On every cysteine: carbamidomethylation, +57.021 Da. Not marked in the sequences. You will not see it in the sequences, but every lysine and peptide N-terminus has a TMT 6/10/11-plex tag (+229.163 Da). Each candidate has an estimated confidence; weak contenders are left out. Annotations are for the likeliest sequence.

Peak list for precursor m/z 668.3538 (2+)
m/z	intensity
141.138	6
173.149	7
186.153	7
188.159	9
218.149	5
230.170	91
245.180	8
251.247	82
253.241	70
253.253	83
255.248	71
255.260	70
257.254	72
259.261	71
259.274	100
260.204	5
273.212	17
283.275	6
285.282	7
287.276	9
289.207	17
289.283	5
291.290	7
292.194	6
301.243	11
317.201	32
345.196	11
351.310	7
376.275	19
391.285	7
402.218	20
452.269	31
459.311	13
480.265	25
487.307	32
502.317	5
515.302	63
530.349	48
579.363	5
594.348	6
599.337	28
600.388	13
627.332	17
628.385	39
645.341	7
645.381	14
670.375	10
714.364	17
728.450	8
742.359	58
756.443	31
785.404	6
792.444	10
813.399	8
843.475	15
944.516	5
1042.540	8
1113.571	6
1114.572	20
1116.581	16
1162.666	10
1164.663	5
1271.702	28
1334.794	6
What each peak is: tag ion (230.170), a_1 (289.207), b_1 (317.201), y_1 (376.275), a_2 (452.269), y_2-CH4SO (459.311), b_2 (480.265), y_3-CH4SO (530.349), y_3 (594.348), a_3 (599.337), b_3 (627.332), a_4 (714.364), b_4 (742.359), a_5 (785.404), y_5-CH4SO (792.444), b_5 (813.399)
Assignment: SYFN[Deamidated]AM[Oxidation]K (confidence 80%)
Measured neutral mass: 1334.693 Da

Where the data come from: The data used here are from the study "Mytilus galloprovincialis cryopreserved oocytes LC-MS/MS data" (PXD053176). Origin (species): Mytilus galloprovincialis. Sample conditions: material: oocytes; multiplexed conditions: seawater control, DMSO 1.5 M, ethylene glycol 1.5 M, each cryoprotectant with flash freezing or monitored slow freezing; fraction: 5. The digesting enzyme was trypsin. Measured on LTQ Orbitrap Elite.